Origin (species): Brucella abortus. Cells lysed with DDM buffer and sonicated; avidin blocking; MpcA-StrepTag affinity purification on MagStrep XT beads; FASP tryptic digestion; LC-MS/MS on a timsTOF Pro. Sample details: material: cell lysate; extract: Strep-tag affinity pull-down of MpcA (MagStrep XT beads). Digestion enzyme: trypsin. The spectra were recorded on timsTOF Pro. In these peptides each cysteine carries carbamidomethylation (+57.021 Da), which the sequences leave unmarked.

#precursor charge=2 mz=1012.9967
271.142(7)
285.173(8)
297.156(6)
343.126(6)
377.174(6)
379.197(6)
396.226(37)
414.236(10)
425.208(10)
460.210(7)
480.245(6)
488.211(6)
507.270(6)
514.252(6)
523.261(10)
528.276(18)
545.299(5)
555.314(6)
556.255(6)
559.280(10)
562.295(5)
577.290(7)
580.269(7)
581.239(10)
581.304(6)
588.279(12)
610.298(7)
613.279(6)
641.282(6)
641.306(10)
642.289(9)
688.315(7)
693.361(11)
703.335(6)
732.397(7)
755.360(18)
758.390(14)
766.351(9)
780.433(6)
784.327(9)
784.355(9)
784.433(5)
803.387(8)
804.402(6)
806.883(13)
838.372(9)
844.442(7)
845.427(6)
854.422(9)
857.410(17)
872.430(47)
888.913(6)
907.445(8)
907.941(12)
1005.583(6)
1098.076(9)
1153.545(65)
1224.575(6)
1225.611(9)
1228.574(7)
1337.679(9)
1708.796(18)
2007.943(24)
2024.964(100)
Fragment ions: {"297.156": "b3-H2O", "396.226": "b4-H2O", "414.236": "b4", "523.261": "y5", "528.276": "b5", "577.290": "y11(2+)", "610.298": "y6", "688.315": "b6", "784.355": "b7-NH3", "854.422": "b8-H2O", "872.430": "b8", "1153.545": "y11", "1224.575": "y12", "1337.679": "y13"}
Peptide call: NVTVNCIAPGFIESAM[Oxidation]TGK (prob. 90%)
Modified residues: oxidation on M16
Formula: C86H141N23O29S2
Calculated monoisotopic mass: 2023.9707 Da
Backbone bonds with an ion: 7 of 18
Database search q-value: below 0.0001
Protein match: 3-oxoacyl-[acyl-carrier-protein] reductase (fabG, Q57EQ9)
Protein positions: 174-192
Species: Brucella abortus
Neutral mass: 2023.979 Da